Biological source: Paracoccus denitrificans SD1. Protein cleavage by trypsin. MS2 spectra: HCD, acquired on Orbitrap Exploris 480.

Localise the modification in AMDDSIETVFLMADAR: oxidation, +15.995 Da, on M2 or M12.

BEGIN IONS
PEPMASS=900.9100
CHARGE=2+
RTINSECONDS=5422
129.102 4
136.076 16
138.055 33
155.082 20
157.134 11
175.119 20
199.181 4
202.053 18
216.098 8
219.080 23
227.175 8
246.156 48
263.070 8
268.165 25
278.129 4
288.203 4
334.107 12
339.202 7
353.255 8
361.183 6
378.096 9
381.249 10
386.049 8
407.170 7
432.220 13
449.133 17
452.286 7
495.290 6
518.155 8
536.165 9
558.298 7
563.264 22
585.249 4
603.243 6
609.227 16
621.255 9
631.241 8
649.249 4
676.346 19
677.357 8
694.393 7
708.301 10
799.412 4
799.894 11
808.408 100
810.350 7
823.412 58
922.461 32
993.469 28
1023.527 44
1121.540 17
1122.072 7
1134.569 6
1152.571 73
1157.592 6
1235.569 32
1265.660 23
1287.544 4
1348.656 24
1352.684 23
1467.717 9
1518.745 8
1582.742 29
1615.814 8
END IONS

Modification at M2 explains y7 at 823.412, y9 at 1023.527 and y10 at 1152.571; modification at M12 does not. The site is M2, and the peptide is written AM(ox)DDSIETVFLMADAR.

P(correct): 99%
Peak assignments:
155.082: b2-CH4SO
175.119: y1
219.080: b2
246.156: y2
263.070: internal-M(ox)D
334.107: b3
361.183: y3
378.096: internal-M(ox)DD
432.220: y4
449.133: b4
518.155: b5-H2O
536.165: b5
563.264: y5
585.249: b6-CH4SO
621.255: a6
631.241: b6-H2O
649.249: b6
676.346: y6
823.412: y7
1023.527: y9
1134.569: y10-H2O
1152.571: y10
1265.660: y11
1352.684: y12
1467.717: y13
1582.742: y14